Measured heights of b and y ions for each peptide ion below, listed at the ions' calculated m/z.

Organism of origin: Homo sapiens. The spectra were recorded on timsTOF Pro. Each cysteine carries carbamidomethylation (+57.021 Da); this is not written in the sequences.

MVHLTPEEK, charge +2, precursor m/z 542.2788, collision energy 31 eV
276.155 (0.38) (y2), 368.175 (0.73) (b3), 405.198 (0.46) (y3), 481.259 (0.27) (b4), 502.251 (1.00) (y4), 582.307 (0.28) (b5), 603.298 (0.60) (y5), 679.360 (0.32) (b6),
716.383 (0.38) (y6), 808.402 (0.29) (b7), 853.441 (0.47) (y7), 952.510 (0.24) (y8)

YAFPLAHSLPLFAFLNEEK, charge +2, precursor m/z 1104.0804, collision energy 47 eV
632.325 (0.58) (y5), 663.350 (1.00) (b6), 779.393 (0.69) (y6), 850.430 (0.50) (y7), 887.441 (0.56) (b8), 1000.525 (0.39) (b9), 1207.636 (0.28) (y10)

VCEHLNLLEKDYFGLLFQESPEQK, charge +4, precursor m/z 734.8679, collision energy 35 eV
496.738 (0.50) (y8++), 501.267 (0.42) (y4), 526.208 (0.48) (b4), 588.299 (0.55) (y5), 639.292 (0.23) (b5), 717.341 (0.37) (y6), 753.335 (0.21) (b6), 845.400 (0.47) (y7),
850.912 (0.79) (y14++), 859.914 (1.00) (b14++), 866.419 (0.33) (b7), 916.456 (0.30) (b15++), 972.998 (0.57) (b16++), 979.481 (0.31) (y16++), 979.503 (0.34) (b8), 992.468 (0.40) (y8),
1046.532 (0.23) (b17++), 1108.546 (0.13) (b9), 1236.641 (0.03) (b10), 1351.667 (0.10) (b11)

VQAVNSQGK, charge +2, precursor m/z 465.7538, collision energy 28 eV
299.171 (0.23) (b3), 398.240 (0.28) (b4), 419.225 (0.39) (y4), 533.268 (1.00) (y5), 632.336 (0.36) (y6), 703.373 (0.63) (y7), 831.432 (0.28) (y8)

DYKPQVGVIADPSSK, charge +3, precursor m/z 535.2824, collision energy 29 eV
279.098 (0.89) (b2), 321.177 (0.80) (y3), 366.190 (0.69) (b6++), 418.230 (0.67) (y4), 533.257 (0.31) (y5), 604.294 (1.00) (y6), 632.304 (0.75) (b5), 663.375 (0.07) (y13++),
717.378 (0.34) (y7), 731.372 (0.49) (b6), 788.394 (0.37) (b7), 873.468 (0.19) (y9), 887.462 (0.36) (b8)

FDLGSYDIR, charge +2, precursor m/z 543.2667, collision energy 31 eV
288.203 (0.59) (y2), 403.230 (0.28) (y3), 566.293 (1.00) (y4), 653.325 (0.80) (y5), 710.347 (0.70) (y6), 823.431 (0.37) (y7), 938.458 (0.50) (y8)